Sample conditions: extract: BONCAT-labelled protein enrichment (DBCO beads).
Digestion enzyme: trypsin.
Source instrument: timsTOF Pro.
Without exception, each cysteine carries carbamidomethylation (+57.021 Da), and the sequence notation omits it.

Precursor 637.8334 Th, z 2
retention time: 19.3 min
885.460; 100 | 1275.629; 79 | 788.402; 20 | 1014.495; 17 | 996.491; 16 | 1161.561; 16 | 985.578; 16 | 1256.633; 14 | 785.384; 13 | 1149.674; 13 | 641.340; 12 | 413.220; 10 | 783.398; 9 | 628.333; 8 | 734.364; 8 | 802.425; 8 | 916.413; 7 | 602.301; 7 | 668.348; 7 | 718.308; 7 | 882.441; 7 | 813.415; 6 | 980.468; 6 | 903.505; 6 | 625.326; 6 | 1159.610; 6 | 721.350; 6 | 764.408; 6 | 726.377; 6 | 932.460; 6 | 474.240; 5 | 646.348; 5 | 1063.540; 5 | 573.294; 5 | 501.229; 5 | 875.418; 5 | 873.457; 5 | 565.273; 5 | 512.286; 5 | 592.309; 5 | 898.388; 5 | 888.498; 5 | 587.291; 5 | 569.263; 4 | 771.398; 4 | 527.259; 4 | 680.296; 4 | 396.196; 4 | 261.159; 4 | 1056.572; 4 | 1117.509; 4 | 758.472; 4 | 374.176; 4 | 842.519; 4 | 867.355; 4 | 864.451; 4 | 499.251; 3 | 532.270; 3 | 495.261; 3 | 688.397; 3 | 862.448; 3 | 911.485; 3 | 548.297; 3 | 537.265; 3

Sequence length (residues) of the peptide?
10 amino acid residues.

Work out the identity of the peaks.
413.220 y3; 512.286 y4; 641.340 y5; 788.402 y6; 885.460 y7; 1014.495 y8; 1161.561 y9; 261.159 b2; 862.448 b7; 396.196 y3-NH3; 495.261 y4-NH3; 996.491 y8-H2O

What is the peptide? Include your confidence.
LFEPFEVHTR [0.99]

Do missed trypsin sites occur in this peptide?
Count: 0.